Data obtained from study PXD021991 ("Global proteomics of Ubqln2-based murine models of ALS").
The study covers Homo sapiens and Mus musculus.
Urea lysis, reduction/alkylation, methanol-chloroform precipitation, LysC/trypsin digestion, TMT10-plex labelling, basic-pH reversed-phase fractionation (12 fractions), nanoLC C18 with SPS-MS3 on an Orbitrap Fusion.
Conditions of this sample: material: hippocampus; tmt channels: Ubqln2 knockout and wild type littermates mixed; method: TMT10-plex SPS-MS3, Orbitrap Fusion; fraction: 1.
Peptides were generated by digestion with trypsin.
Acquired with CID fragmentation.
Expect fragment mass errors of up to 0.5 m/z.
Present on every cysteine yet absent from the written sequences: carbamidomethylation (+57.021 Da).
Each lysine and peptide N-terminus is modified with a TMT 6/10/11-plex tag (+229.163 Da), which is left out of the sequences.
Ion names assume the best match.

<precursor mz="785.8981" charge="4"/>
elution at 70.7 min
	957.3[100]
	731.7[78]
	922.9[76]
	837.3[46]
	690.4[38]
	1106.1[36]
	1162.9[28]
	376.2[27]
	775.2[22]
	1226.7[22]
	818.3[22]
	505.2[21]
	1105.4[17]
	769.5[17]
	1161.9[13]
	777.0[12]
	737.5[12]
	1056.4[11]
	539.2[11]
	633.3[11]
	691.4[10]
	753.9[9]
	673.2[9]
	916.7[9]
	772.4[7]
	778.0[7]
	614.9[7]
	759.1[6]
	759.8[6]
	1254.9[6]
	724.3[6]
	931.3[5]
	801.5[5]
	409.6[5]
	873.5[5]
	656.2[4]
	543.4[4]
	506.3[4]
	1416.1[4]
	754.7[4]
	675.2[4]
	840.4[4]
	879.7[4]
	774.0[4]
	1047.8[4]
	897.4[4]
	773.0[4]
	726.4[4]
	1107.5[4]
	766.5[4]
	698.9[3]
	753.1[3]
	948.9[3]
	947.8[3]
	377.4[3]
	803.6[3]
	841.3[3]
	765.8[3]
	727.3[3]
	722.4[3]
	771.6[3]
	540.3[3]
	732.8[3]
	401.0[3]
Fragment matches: 376.2 y1 +K, 505.2 y2 +E, 633.3 y3 +Q, 690.4 y4 +G, 818.3 y5 +Q, 931.3 y6 +L, 614.9 y9^2 +PTV, 673.2 b5, 772.4 b6 +V, 957.3 b15^2, 1105.4 b18^2 +PTV, 1161.9 b19^2 +L, 1056.4 y16^2 or b17^2, 377.4 y1 iso1, 506.3 y2 iso1, 691.4 y4 iso1
Proposed sequence: STASPVPCEEQCHSLPTVLQGQEK
Confidence: 0.90
Other candidates: none close
Error: -1.6 ppm
Share of listed intensity explained: 37%
Cleavages seen: 9 of 23
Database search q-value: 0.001
From protein: Junction-mediating and -regulatory protein (Jmy, Q9QXM1)
Position in protein: 701-724